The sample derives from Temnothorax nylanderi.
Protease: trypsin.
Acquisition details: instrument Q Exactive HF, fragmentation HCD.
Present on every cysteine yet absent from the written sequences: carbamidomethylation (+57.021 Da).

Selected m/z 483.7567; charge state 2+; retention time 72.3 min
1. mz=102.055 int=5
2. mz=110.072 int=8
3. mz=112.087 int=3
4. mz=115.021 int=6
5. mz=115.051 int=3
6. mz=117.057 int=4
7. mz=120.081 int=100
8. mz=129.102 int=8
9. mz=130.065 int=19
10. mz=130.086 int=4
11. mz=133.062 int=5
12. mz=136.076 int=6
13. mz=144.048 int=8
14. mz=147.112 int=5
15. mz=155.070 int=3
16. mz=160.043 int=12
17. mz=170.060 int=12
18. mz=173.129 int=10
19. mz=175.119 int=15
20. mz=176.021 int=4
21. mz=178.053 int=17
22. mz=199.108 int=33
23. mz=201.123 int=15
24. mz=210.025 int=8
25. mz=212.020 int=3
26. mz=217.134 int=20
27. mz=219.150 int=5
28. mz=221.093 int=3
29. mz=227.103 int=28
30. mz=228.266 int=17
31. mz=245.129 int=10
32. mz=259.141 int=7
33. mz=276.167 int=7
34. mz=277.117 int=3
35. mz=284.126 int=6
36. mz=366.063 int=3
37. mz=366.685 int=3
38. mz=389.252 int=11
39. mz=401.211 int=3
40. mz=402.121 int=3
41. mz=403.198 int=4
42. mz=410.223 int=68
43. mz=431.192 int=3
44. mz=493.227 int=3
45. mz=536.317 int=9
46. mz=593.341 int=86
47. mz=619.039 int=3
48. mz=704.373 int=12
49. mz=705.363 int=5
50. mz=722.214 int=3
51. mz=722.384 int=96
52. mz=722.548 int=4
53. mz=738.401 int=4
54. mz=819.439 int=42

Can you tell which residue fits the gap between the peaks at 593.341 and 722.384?
The peaks are 129.043 apart, matching glutamate (E) with residue mass 129.043.

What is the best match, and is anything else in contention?
FPEGFITR, probability 99%

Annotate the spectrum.
102.055 E immonium; 112.087 R-NH3 immonium; 120.081 F immonium; 175.119 y(1); 199.108 internal-PE-CO; 217.134 a(2); 227.103 internal-PE; 245.129 b(2); 259.141 y(2)-NH3; 276.167 y(2); 284.126 internal-PEG; 389.252 y(3); 403.198 a(4); 410.223 y(7)++; 431.192 b(4); 536.317 y(4); 593.341 y(5); 704.373 y(6)-H2O; 705.363 y(6)-NH3; 722.384 y(6); 819.439 y(7)

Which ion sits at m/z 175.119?
m/z 175.119 is y(1): the last residue (R), charge 1+.